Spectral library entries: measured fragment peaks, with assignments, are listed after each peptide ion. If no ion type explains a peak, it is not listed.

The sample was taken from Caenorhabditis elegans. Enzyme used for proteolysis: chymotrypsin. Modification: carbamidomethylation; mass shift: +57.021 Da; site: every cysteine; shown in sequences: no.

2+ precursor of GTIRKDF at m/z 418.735
112.087=3% <immonium R-NH3>; 120.081=100% <immonium F>; 131.082=27% <a2+>; 141.066=6% <b2-H2O+>; 159.077=16% <b2+>;
166.087=37% <y1+>; 187.144=13% <int(TI-CO)>; 197.129=2% <int(TI-H2O)>; 215.139=2% <int(TI)>; 244.130=4% <int(KD)>;
263.103=3% <y2-H2O+>; 281.114=8% <y2+>; 285.204=8% <int(RK)>; 371.240=2% <int(TIR)>; 398.288=16% <int(IRK)>;
400.231=12% <int(RKD)>; 400.267=5% <a4+>; 410.252=1% <b4-H2O+>; 428.262=16% <b4+>; 499.336=4% <int(TIRK)>;
513.315=27% <int(IRKD)>; 538.347=10% <b5-H2O+>; 547.299=2% <y4-H2O+>; 548.284=13% <y4-NH3+>; 556.357=31% <b5+>;
565.310=29% <y4+>; 653.374=23% <b6-H2O+>; 660.383=3% <y5-H2O+>; 671.384=62% <b6+>; 678.393=51% <y5+>;
761.431=4% <y6-H2O+>; 779.442=14% <y6+>
Confidence: 0.99

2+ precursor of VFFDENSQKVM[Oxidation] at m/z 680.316
120.081=100% <immonium F>; 166.053=25% <y1+>; 219.149=94% <a2+>; 247.145=50% <b2+>; 265.122=10% <y2+>;
329.219=6% <y3-CH4SO+>; 330.142=4% <int(NSQ)>; 344.196=8% <int(SQK)>; 359.120=5% <int(DEN)>; 392.147=6% <int(FDE)>;
393.217=31% <y3+>; 410.172=8% <int(FFD)>; 443.262=8% <int(SQKV)>; 503.265=6% <y4-H2O+>; 521.276=11% <y4+>;
608.309=21% <y5+>; 658.354=6% <y6-CH4SO+>; 722.352=16% <y6+>; 787.398=5% <y7-CH4SO+>; 834.368=4% <y7-NH3+>;
851.394=10% <y7+>; 902.426=11% <y8-CH4SO+>; 966.420=27% <y8+>; 1049.492=12% <y9-CH4SO+>; 1113.489=20% <y9+>;
1260.560=4% <y10+>
Confidence: 0.99

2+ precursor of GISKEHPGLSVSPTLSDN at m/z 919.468
155.082=11% <int(PG)>; 157.097=8% <int(SP-CO)>; 171.113=36% <b2+>; 181.097=36% <int(PT-H2O)>; 185.092=12% <int(SP)>;
198.124=8% <int(SK-H2O)>; 199.108=32% <int(PT)>; 201.124=8% <int(IS)>; 203.067=15% <int(SD)>; 215.139=10% <int(TL)>;
216.135=35% <int(SK)>; 230.077=18% <y2-H2O+>; 235.119=12% <int(HP)>; 240.135=11% <b3-H2O+>; 248.088=25% <y2+>;
258.145=8% <b3+>; 267.110=16% <int(EH)>; 268.166=16% <int(PGL)>; 286.140=16% <int(SPT)>; 294.182=29% <int(PTL-H2O)>;
312.192=15% <int(PTL)>; 317.109=9% <y3-H2O+>; 335.121=26% <y3+>; 355.198=10% <int(PGLS)>; 399.226=21% <int(SPTL)>;
431.182=13% <y4-NH3+>; 448.206=23% <y4+>; 482.235=11% <int(SKEH)>; 494.765=11% <b10-H2O++>; 497.272=28% <b5-H2O+>;
503.770=9% <b10++>; 514.252=21% <int(PTLSD)>; 515.284=18% <b5+>; 541.299=20% <int(PGLSVS)>; 587.815=13% <b12-H2O++>;
596.820=19% <b12++>; 624.348=50% <a6+>; 634.335=21% <b6-H2O+>; 646.306=42% <y6+>; 652.343=100% <b6+>;
686.867=28% <b14-H2O++>; 695.872=11% <b14++>; 733.338=19% <y7+>; 749.396=18% <b7+>; 806.416=17% <b8+>;
901.485=11% <b9-H2O+>; 988.525=21% <b10-H2O+>; 1006.534=23% <b10+>; 1077.608=28% <a11+>; 1087.592=24% <b11-H2O+>;
1105.604=52% <b11+>; 1164.641=19% <a12+>; 1174.624=73% <b12-H2O+>; 1192.635=81% <b12+>; 1372.723=24% <b14-H2O+>;
1390.746=12% <b14+>; 1475.816=15% <a15+>; 1503.827=21% <b15+>
Confidence: 0.99

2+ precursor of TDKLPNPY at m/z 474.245
136.076=4% <immonium Y>; 182.082=4% <y1+>; 189.088=6% <a2+>; 217.083=6% <b2+>; 279.135=100% <y2+>;
327.168=8% <b3-H2O+>; 345.178=12% <b3+>; 430.267=3% <a4+>; 440.251=22% <b4-H2O+>; 458.262=46% <b4+>;
490.231=5% <y4+>; 555.315=5% <b5+>; 652.332=5% <b6-NH3+>; 669.359=12% <b6+>
Confidence: 0.99